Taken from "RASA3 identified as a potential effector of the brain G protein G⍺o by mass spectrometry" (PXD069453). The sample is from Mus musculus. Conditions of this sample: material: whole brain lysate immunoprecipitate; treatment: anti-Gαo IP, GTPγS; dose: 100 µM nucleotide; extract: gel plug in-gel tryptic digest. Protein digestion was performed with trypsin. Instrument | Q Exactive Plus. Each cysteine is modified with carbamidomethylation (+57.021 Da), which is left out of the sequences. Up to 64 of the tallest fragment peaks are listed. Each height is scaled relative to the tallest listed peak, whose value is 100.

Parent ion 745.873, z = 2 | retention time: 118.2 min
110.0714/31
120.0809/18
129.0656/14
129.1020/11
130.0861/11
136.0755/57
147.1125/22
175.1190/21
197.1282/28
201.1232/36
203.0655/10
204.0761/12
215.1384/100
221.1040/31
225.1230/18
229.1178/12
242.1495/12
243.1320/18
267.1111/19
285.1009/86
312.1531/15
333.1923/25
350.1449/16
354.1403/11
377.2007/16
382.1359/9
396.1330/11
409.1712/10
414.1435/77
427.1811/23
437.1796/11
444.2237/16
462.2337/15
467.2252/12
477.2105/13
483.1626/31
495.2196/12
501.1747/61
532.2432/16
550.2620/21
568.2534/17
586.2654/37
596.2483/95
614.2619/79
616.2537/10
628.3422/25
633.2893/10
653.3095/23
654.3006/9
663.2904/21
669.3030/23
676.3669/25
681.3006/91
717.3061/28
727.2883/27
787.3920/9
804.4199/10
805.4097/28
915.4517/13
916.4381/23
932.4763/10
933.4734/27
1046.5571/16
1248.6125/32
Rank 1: EISDLQETIEWK
Probability: 99%
Modifications: none
Calculated monoisotopic mass: 1489.7300 Da
Matched intensity: 28%
Bond coverage: 9 of 11
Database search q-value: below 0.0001
Measured neutral mass: 1489.731 Da
Order taken from the database: E1-I2, S3-D4
Peak identities:
mz,ion
215.1384,a2+
1248.6125,y10+
805.4097,y6+
933.4734,y7+
676.3669,y5+
333.1923,y2+
669.3030,b6-NH3+
427.1811,b4-H2O+
916.4381,b8+
147.1125,y1+
243.1320,b2+
225.1230,b2-H2O+
1046.5571,y8+
444.2237,y3-H2O+
462.2337,y3+
312.1531,b3-H2O+
915.4517,y7-H2O+
130.0861,y1-NH3+
129.1020,y1-H2O+
787.3920,y6-H2O+